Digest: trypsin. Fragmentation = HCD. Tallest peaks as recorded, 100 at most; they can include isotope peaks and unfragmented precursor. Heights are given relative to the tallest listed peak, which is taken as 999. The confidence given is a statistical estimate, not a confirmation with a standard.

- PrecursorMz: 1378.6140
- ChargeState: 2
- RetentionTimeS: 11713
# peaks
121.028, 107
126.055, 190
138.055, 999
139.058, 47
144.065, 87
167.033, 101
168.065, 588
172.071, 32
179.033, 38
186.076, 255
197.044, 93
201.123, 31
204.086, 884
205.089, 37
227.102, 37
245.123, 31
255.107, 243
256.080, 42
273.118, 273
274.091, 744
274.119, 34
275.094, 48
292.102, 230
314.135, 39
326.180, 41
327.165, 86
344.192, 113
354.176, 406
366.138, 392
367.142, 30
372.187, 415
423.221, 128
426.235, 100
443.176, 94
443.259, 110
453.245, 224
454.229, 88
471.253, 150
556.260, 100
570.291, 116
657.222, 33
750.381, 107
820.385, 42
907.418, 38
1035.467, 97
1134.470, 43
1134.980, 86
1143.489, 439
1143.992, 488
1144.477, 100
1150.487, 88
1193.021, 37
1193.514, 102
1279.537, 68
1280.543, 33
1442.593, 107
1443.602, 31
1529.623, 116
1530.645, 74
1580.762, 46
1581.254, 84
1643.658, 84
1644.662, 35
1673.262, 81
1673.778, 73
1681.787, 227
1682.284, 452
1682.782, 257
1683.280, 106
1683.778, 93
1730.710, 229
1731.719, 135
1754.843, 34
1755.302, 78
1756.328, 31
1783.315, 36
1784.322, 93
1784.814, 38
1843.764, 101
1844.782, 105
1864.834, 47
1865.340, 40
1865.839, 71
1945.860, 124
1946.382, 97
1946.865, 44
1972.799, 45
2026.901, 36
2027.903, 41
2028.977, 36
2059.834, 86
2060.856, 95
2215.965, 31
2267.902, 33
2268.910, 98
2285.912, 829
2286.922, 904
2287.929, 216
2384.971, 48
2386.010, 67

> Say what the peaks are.
1143.992 → y19++ 13C
1143.489 → y19++
372.187 → b4+
354.176 → b4-H2O+
273.118 → b3+
255.107 → b3-H2O+
1730.710 → y14+
453.245 → b5-H2O+
471.253 → b5+
1731.719 → y14+ 13C
423.221 → y3+
570.291 → y4+
1529.623 → y12+
344.192 → a4+
443.259 → a5+
1442.593 → y11+
1844.782 → y15+ 13C
1193.514 → y20++ 13C
1843.764 → y15+
556.260 → internal PESEI
2268.910 → y19-NH3+
1035.467 → y8+
443.176 → internal PESE
1150.487 → y9+
454.229 → b5-NH3+
1134.980 → y19-NH3++
2059.834 → y17+
1643.658 → y13+
1279.537 → y10+
1972.799 → y16+
1134.470 → y19-H2O++
820.385 → y6+
314.135 → internal PES
907.418 → y7+
1193.021 → y20++
1644.662 → y13+ 13C
274.119 → b3+ 13C
1280.543 → y10+ 13C
172.071 → b2+
245.123 → a3+
1443.602 → y11+ 13C

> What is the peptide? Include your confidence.
1. GNTVVPESEISNSYEDQSSYFFEK 98%

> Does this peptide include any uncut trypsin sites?
No, none.

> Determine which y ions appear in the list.
y3, y4, y6, y7, y8, y9, y10, y11, y12, y13, y14, y15, y16, y17, y19 and y20.

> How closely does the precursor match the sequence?
The mass error is -0.1 ppm, as the calculated m/z is 1378.6141.